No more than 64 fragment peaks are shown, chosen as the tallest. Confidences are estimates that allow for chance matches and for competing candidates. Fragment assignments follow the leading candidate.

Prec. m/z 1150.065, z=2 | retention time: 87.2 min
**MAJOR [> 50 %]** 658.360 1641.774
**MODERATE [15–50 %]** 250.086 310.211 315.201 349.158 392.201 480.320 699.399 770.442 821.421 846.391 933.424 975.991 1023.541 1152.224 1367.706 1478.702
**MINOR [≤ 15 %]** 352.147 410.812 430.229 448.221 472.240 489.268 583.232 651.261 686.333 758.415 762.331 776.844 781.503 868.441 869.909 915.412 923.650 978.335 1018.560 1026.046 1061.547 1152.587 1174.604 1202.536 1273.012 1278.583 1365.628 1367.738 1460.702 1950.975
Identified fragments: y2 +AC(cam) at 250.086; y3 +V at 349.158; y4 +V at 448.221; y6 +PL at 658.360; y7 +Y at 821.421; b7 at 846.391; b8 +S at 933.424; b11 +PFT at 1278.583; b12 +S at 1365.628; b13 +L at 1478.702; b14 +Y at 1641.774; b17 +PLV at 1950.975; b8-H2O at 915.412; b13-H2O at 1460.702; int PLV at 310.211; int PLVVA at 480.320
Candidates, best first:
1) EVVEEM(ox)LSPFTSLYPLVVAC(cam) | 0.90
Modified residues: oxidation on M6 and carbamidomethylation on C20; Molecular formula: C104H163N21O33S2; Cleavages seen: 9 of 19; Cleavage: one end was not made by the enzyme

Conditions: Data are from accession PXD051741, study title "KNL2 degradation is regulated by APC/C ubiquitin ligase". The sample was sourced from Arabidopsis thaliana. Conditions of this sample: extract: IgG bead affinity purification, in-gel tryptic digest. Protein digestion was performed with trypsin. MS/MS acquired on maXis.